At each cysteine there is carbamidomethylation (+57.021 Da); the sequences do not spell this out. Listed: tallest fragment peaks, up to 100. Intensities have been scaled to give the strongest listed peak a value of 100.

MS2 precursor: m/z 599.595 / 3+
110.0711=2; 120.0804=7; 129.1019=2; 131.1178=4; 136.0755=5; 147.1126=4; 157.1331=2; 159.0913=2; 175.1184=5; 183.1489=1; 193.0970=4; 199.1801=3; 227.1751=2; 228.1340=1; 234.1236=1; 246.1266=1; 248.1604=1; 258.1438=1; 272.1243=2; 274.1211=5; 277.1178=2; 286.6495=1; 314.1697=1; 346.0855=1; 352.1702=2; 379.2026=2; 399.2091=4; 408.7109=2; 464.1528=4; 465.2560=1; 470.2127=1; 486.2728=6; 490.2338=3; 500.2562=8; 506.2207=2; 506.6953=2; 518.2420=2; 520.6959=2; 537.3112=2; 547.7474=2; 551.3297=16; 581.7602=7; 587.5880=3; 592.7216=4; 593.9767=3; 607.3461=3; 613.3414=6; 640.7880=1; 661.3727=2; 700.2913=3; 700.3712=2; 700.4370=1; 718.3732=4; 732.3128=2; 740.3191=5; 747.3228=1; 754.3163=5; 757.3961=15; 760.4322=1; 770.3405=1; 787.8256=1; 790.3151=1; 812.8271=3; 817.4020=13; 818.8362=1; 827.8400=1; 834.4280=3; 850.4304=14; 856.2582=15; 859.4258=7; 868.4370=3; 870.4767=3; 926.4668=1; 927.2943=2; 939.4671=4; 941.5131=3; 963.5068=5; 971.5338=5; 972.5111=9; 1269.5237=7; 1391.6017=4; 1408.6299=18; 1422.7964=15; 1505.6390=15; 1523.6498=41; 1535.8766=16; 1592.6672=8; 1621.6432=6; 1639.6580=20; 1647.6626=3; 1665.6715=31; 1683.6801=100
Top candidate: ICDQWDALGSLTHSR and a calcium ion in place of two protons (+37.947 Da), position not fixed by the fragments, 90%
Protein's organism: Homo sapiens
Peak assignments:
y1	175.1184
y3	399.2091
y4	500.2562
y5	613.3414
y6	700.3712
y7	757.3961
y7++	379.2026
y8	870.4767
y9	941.5131
y10++	547.7474
y11++	640.7880
y12	1408.6299
y12+++	470.2127
y13	1523.6498
y14	1683.6801
b2	274.1211
b6	856.2582
b7	927.2943
y12-NH3	1391.6017
y13-H2O	1505.6390
y14-H2O	1665.6715
a2	246.1266
internal LGS	258.1438
imm H	110.0711
imm W	159.0913

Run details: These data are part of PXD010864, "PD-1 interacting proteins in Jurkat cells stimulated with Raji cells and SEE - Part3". The sample is from Homo sapiens. Experimental condition: strain: Jurkat T cells with Raji B cells; material: cell lysate; extract: Strep-Tactin affinity purification of PD-1 complexes. Enzymatic digestion was performed using trypsin. Data acquired on Orbitrap Fusion Lumos. Fragments with a clear isotope pattern were recalculated as singly charged ions.